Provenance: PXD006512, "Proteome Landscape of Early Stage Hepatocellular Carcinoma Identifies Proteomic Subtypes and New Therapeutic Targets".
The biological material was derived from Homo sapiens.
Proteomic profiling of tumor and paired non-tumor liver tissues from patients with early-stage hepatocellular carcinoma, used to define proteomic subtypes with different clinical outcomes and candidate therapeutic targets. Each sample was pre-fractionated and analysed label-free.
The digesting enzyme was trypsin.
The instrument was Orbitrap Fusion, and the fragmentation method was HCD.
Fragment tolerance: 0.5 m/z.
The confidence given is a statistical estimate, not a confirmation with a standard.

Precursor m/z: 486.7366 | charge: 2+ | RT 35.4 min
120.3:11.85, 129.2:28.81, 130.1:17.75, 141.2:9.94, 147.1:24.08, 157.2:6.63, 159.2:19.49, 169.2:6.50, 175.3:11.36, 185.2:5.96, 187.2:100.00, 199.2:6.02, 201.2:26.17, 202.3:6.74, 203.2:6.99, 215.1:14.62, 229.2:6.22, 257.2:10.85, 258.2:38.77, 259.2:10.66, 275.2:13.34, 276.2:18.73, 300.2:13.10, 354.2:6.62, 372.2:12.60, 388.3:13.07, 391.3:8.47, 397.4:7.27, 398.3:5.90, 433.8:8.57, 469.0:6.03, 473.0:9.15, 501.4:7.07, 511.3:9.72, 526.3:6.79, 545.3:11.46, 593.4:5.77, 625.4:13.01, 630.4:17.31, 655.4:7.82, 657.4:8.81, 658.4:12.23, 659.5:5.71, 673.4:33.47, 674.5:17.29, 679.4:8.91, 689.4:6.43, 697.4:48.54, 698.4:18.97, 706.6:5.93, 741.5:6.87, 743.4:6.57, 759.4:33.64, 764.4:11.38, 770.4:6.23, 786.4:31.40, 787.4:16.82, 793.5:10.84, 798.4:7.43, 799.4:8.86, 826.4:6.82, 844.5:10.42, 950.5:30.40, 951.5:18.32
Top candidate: GEIFLDEK with a sodium ion in place of a proton (+21.982 Da); the site is not settled, probable
Measured neutral mass: 971.459 Da
Labelled peaks: 129.2 y1-H2O, 147.1 y1, 159.2 a2, 169.2 b2-H2O, 187.2 b2, 258.2 y2-H2O, 276.2 y2, 300.2 b3, 526.3 y4, 655.4 y5-H2O, 673.4 y5, 674.5 y5 isotope, 679.4 b6-H2O, 697.4 b6, 698.4 b6 isotope, 786.4 y6, 787.4 y6 isotope, 798.4 a7, 826.4 b7